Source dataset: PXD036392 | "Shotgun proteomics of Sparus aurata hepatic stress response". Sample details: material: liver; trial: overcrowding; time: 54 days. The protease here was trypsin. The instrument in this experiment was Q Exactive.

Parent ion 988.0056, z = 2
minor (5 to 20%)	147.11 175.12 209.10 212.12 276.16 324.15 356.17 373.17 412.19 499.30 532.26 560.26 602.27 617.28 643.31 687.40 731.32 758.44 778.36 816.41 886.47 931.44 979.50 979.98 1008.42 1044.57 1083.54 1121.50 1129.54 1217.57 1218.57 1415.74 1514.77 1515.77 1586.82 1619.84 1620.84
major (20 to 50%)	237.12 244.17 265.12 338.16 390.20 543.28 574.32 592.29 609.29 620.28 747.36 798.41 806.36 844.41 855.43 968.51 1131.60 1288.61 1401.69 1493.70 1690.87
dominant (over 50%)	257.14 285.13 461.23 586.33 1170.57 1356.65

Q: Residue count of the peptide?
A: It contains 19 residues.

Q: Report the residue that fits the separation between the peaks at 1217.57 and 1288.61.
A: A residue mass of 71.04, that of alanine (A), matches the observed gap of 71.04.

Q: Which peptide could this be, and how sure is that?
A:
1) HFAGFGNISTNAAIIANEK | high, 99%

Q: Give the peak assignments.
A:
b2: 285.13
a2: 257.14
y4: 461.23
y5: 574.32
b3-18: 338.16
b13: 1288.61
b14: 1401.69
y3: 390.20
y11: 1131.60
b8: 844.41
y17: 1690.87
b12^2+: 609.29
y14: 1415.74
b7: 731.32
y3-17: 373.17
b15 M+1: 1515.77
y6: 687.40
b15: 1514.77
b3: 356.17
a5: 532.26
y1: 147.11
b5: 560.26
y7: 758.44
y16 M+1: 1620.84
y2: 276.16
p-17^2+: 979.50
y16: 1619.84
b12 M+1: 1218.57
b12: 1217.57
a8: 816.41
y10: 1044.57
b6: 617.28
b9: 931.44
Probable second peptide in the scan: TYFAHWSDLGPDSPQVR (2+), giving y1 175.12, b2 265.12, b3 412.19, y4 499.30, y5 586.33, b5 620.28, y7 798.41, b6 806.36, y8 855.43, y9 968.51, b8 1008.42, y10 1083.54, b9 1121.50, y11 1170.57, y12 1356.65, y13 1493.70